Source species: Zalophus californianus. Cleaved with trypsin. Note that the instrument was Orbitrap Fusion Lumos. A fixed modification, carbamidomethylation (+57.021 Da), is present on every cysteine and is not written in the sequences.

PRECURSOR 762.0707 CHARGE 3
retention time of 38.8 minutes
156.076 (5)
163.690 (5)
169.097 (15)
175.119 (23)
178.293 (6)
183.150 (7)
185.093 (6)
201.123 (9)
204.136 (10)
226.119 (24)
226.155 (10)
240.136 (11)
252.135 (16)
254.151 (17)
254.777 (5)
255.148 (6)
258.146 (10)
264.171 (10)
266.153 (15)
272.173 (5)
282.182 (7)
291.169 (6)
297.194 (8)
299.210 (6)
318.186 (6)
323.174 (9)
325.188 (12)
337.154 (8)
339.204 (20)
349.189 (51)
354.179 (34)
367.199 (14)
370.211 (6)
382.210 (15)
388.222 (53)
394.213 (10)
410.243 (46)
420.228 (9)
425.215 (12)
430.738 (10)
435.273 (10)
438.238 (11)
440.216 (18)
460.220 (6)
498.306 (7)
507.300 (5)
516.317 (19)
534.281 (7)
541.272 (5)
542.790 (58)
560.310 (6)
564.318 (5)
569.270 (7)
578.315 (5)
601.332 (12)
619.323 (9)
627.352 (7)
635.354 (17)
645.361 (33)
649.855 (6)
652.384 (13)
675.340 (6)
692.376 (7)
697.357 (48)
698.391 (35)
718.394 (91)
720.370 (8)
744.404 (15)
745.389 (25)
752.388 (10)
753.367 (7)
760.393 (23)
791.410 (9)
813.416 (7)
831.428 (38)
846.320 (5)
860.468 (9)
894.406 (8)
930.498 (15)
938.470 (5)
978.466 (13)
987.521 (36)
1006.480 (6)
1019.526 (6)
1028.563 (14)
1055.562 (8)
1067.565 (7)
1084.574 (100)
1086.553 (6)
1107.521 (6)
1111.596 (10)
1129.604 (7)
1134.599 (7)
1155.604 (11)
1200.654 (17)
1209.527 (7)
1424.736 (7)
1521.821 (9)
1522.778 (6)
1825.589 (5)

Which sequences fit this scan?
APLQPQQPPATAPGVADEKPSGK 0.98

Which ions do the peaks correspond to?
169.097	b2+
185.093	internal PS
204.136	y2+
226.119	internal QP
226.155	internal KP
240.136	internal EK-H2O
254.151	internal PGV
258.146	internal EK
264.171	b3-H2O+
266.153	internal PPA
282.182	b3+
291.169	y3+
323.174	internal QPP
325.188	internal APGV
339.204	internal PLQ
354.179	internal QPQ
367.199	internal PPAT
370.211	y4-H2O+
388.222	y4+
394.213	internal QPPA
410.243	b4+
438.238	internal PPATA
440.216	internal PGVAD
498.306	y5-H2O+
507.300	b5+
516.317	y5+
534.281	y11-NH3++
542.790	y11++
564.318	internal PLQPQ
578.315	y12++
619.323	internal PQQPPA
627.352	y6-H2O+
635.354	b6+
645.361	y6+
692.376	internal PLQPQQ
752.388	y16-H2O++
760.393	y7+
813.416	y8-H2O+
831.428	y8+
860.468	b8+
930.498	y9+
987.521	y10+
1028.563	b10+
1084.574	y11+
1111.596	b11-H2O+
1129.604	b11+
1155.604	y12+
1200.654	b12+
1424.736	y15+
1521.821	y16+

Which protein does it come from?
26S proteasome non-ATPase regulatory subunit 2 (PSMD2, A0A6J2CJ90), residues 9 to 31.

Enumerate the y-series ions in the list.
y2, y3, y4, y5, y6, y7, y8, y9, y10, y11, y12, y15 and y16.

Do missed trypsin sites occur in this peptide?
None were missed.